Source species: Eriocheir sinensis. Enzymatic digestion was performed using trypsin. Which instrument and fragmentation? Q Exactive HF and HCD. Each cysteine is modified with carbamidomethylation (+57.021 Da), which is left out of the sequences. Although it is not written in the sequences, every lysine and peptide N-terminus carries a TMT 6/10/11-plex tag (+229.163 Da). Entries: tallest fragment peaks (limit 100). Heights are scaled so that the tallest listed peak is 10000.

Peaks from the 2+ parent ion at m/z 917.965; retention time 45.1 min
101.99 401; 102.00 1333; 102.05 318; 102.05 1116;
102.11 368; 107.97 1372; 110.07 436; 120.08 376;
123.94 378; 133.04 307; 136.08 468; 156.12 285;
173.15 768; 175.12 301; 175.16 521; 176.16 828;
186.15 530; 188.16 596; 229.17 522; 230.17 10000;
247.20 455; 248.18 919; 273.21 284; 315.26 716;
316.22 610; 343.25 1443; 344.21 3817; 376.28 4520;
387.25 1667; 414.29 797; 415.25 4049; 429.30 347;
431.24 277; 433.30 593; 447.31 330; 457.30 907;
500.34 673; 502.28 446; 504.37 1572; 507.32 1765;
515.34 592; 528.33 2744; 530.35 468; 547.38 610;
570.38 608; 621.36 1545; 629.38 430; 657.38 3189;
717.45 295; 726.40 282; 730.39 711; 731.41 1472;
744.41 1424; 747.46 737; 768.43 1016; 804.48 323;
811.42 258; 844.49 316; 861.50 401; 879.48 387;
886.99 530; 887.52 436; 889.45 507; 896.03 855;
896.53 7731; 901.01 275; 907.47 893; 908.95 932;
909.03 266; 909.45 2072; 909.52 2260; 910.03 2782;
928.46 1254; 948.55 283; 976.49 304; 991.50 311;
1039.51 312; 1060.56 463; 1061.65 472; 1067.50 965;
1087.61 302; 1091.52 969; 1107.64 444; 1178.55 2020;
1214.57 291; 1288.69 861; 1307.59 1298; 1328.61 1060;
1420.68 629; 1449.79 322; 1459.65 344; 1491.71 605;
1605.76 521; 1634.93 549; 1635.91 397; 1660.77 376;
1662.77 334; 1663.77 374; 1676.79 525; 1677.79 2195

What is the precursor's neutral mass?
Evaluating 2 × (m/z − 1.00728) gives 1833.915 Da.

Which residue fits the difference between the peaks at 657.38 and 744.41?
gap=87.03; residue=serine (S); residue mass=87.03

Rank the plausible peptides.
NALESYCFNMK
Reliability: 0.99

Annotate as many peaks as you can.
120.08 = imm F; 133.04 = imm C(cam); 136.08 = imm Y; 230.17 = cleaved tag; 316.22 = a1; 344.21 = b1; 376.28 = y1; 387.25 = a2; 415.25 = b2; 500.34 = a3; 507.32 = y2; 528.33 = b3; 621.36 = y3; 629.38 = a4; 657.38 = b4; 726.40 = b5-18; 744.41 = b5; 768.43 = y4; 879.48 = a6; 907.47 = b6; 909.45 = precursor-17(2+); 928.46 = y5; 1039.51 = a7; 1067.50 = b7; 1091.52 = y6; 1178.55 = y7; 1214.57 = b8; 1307.59 = y8; 1328.61 = b9; 1420.68 = y9; 1459.65 = b10; 1491.71 = y10

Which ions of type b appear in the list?
b1, b2, b3, b4, b5, b6, b7, b8, b9 and b10.

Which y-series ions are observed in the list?
y1, y2, y3, y4, y5, y6, y7, y8, y9 and y10.